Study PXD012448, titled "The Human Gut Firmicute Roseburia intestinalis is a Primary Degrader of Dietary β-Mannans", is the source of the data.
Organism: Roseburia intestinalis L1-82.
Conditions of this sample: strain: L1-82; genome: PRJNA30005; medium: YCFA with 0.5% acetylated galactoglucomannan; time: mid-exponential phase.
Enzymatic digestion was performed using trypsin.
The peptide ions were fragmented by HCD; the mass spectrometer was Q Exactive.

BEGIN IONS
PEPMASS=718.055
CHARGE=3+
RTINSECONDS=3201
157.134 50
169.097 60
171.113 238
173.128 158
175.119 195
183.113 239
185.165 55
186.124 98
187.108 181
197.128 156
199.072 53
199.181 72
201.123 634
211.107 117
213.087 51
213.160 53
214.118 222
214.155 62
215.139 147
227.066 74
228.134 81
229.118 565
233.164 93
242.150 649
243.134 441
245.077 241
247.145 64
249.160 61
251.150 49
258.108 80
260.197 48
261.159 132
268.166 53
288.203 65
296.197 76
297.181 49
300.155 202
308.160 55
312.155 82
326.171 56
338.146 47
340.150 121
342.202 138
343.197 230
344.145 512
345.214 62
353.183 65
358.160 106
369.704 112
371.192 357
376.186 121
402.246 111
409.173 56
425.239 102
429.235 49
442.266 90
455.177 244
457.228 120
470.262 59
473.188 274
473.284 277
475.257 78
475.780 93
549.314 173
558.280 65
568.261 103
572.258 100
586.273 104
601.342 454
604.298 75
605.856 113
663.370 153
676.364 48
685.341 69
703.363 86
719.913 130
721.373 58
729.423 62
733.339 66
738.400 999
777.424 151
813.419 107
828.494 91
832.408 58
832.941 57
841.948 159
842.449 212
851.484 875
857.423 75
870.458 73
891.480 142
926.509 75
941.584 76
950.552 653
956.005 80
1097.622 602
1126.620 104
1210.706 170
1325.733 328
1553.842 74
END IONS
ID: AGLEVEDIDLFVLHQANLR (confidence 0.99)
Mods: none; Theoretical neutral mass: 2151.1324 Da; Share of listed intensity explained: 76%; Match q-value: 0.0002; Protein's organism: Roseburia intestinalis; Observed mass: 2151.143 Da
Peaks accounted for:
171.113: int. GL
175.119: y1
185.165: int. VL-CO
201.123: int. EV-CO
211.107: int. EV-H2O
213.160: int. VL
214.155: a3
215.139: int. LE-CO
227.066: int. ED-H2O
228.134: int. NL
229.118: int. EV
233.164: int. LF-CO
242.150: b3
243.134: int. LE
245.077: int. ED
247.145: int. FV
251.150: int. LH
261.159: int. LF
288.203: y2
300.155: int. GLE
340.150: int. EVE-H2O
342.202: int. LEV
343.197: a4
344.145: int. VED
353.183: b4-H2O
358.160: int. EVE
369.704: y6^2+
371.192: b4
376.186: int. DLF
402.246: y3
442.266: a5
457.228: int. VEDI
470.262: b5
473.188: int. EVED
473.284: y4
475.257: int. DLFV
475.780: y8^2+
549.314: y9^2+
601.342: y5
605.856: y10^2+
663.370: y11^2+
719.913: y12^2+
721.373: y6-NH3
738.400: y6
777.424: y13^2+
832.941: y14-H2O^2+
841.948: y14^2+
842.449: y14^2+ isotope
851.484: y7
891.480: y15^2+
950.552: y8
956.005: y16^2+
1097.622: y9
1210.706: y10
1325.733: y11
1553.842: y13
Likely co-fragmented peptide: KVEEEVGVIDILVNNAGIIK (3+, m/z 718.08): y2 260.197, y7 729.423, y8 828.494, b8 870.458, y9 941.584